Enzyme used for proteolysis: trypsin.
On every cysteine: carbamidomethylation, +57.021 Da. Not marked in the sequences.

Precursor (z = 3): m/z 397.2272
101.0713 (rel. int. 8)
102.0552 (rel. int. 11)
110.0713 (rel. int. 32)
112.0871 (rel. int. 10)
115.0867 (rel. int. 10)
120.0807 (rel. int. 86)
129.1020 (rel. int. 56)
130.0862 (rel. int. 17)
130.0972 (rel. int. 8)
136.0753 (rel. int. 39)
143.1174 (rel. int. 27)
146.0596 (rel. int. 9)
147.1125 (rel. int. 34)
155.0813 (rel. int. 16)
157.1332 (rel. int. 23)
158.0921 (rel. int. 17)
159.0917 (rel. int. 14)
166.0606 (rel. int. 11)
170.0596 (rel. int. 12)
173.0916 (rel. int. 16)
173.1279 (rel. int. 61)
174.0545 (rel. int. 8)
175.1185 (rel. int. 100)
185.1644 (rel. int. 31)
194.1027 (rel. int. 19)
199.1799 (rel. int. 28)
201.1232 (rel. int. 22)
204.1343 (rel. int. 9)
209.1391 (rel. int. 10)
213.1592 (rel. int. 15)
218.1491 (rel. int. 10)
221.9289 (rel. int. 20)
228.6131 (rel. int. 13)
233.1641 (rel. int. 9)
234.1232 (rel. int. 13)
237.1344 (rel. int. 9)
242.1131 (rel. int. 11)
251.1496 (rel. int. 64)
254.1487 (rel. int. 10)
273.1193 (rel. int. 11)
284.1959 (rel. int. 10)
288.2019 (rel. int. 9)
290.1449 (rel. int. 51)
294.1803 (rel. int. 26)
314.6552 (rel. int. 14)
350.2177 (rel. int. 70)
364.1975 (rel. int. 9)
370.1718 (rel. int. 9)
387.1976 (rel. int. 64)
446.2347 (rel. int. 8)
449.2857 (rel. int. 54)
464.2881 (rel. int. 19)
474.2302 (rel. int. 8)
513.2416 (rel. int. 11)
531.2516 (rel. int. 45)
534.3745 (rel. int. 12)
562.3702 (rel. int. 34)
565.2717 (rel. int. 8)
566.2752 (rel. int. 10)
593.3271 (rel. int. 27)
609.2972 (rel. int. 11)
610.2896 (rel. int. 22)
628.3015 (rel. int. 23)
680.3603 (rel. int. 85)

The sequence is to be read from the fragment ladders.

In neutral form, the 3+ precursor at m/z 397.2272 has a mass of 1188.660 Da.

y series, read from the C-terminus, beginning at water plus a proton (19.018):
y1 175.1185: +156.1007 = R
y2 290.1449: +115.0264 = a mass that would fit D
y3 387.1976: +97.0527 = P
y4 474.2302: +87.0326 = S
y5 531.2516: +57.0214 = G
y6 628.3015: +97.0499 = P
The last y ion falls 561.37 short of MH+, which corresponds to a gap, not read here

b ions, from the N-terminus, starting at a proton (1.007):
b2 251.1496: +250.1423 = a mass that would fit H + L/I
b3 350.2177: +99.0681 = V
b4 449.2857: +99.0680 = V
b5 562.3702: +113.0845 = L/I

Putting the steps together: [gap 250.1423]VVLPGSP[gap 115.0264]R. This is not a full sequence. L is written for L/I.

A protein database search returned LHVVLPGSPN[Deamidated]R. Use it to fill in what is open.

LH weighs 250.143, for the gap of 250.1423.
N[Deamidated] weighs 115.027, for the gap of 115.0264.
Peptide mass: 1188.662 Da (calculated).

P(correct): 99%
Peak labels: 110.0713 = immonium H, 112.0871 = immonium R-NH3, 155.0813 = int PG, 158.0921 = y1-NH3, 175.1185 = y1, 185.1644 = int VL-CO, 194.1027 = y3++, 209.1391 = int HV-CO, 213.1592 = int VL, 228.6131 = y4-H2O++, 237.1344 = int HV, 242.1131 = int PGS, 251.1496 = b2, 273.1193 = y2-NH3, 290.1449 = y2, 314.6552 = y6++, 350.2177 = b3, 370.1718 = y3-NH3, 387.1976 = y3, 449.2857 = b4, 474.2302 = y4, 513.2416 = y5-H2O, 531.2516 = y5, 534.3745 = a5, 562.3702 = b5, 610.2896 = y6-H2O, 628.3015 = y6